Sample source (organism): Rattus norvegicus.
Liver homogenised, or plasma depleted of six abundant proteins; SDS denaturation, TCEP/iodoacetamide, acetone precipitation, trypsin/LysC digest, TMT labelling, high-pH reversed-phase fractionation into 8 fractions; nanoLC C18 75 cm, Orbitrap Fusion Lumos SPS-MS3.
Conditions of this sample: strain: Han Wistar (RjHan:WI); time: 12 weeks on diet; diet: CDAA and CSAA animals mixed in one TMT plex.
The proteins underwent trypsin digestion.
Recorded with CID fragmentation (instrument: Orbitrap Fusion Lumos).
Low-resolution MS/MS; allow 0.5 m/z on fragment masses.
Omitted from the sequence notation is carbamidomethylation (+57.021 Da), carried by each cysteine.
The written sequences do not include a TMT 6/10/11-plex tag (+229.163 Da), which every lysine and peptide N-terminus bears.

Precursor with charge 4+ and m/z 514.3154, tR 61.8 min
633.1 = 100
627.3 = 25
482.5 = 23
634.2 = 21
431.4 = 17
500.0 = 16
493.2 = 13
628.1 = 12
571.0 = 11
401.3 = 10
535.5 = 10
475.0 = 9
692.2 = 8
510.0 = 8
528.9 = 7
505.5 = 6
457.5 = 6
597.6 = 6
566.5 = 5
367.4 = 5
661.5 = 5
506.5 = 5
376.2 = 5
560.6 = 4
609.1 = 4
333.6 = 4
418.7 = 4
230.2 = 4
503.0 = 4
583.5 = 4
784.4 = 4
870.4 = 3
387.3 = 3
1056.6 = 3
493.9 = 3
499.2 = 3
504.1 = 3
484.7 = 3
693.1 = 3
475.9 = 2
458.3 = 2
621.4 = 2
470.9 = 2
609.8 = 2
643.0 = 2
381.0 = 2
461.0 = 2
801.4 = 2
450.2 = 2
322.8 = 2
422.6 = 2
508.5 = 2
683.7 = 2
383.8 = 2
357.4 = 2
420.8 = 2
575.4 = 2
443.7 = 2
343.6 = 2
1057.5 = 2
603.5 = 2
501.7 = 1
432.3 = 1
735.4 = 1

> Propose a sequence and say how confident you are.
RAQSELAAHQKK
P(correct): 99%

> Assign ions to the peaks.
627.3 y7 2+; 431.4 y3 2+; 500.0 y4 2+; 493.2 b7 2+; 571.0 y6 2+; 401.3 b5 2+; 535.5 y5 2+; 692.2 y8 2+; 510.0 precursor-H2O 4+; 528.9 b8 2+; 597.6 b9 2+; 367.4 y2 2+; 661.5 b10 2+; 376.2 y1; 784.4 b5-NH3; 1056.6 b8; 1057.5 b8 isotope

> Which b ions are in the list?
b5, b7, b8, b9 and b10.

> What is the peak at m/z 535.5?
Identity of m/z 535.5: y5 2+ - the last 5 residues (AHQKK), charge 2+.